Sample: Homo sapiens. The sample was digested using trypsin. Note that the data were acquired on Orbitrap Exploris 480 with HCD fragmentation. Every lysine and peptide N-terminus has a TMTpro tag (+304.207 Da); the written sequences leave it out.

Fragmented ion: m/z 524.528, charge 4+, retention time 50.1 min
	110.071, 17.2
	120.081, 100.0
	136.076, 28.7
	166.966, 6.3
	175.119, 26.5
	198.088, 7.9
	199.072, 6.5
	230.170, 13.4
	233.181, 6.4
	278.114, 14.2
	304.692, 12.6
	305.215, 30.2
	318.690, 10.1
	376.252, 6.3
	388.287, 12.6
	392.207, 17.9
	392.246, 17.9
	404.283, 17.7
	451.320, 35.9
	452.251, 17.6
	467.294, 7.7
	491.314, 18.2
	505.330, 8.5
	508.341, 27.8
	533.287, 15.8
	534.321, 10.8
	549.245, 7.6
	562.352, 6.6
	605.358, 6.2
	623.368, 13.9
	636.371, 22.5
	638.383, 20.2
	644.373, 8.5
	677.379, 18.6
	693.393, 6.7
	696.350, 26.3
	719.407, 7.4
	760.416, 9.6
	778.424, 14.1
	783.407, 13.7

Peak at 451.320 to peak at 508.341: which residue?
The match is glycine (G): gap 57.021, residue mass 57.021.

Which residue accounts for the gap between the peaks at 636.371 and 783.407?
Here the gap is 147.036, a match for methionine (M) with oxidation with its residue mass of 147.035.

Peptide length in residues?
Length: 13 residues.

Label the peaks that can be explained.
120.081	imm. F
305.215	cleaved tag
451.320	y1+
452.251	b1+
491.314	y2-NH3+
508.341	y2+
605.358	y3-H2O+
623.368	y3+
636.371	b3+
719.407	b4-CH4SO+
783.407	b4+

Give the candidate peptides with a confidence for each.
M[Oxidation]AIM[Oxidation]VQSPMFDGK (prob. 0.99)

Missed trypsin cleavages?
Zero missed sites.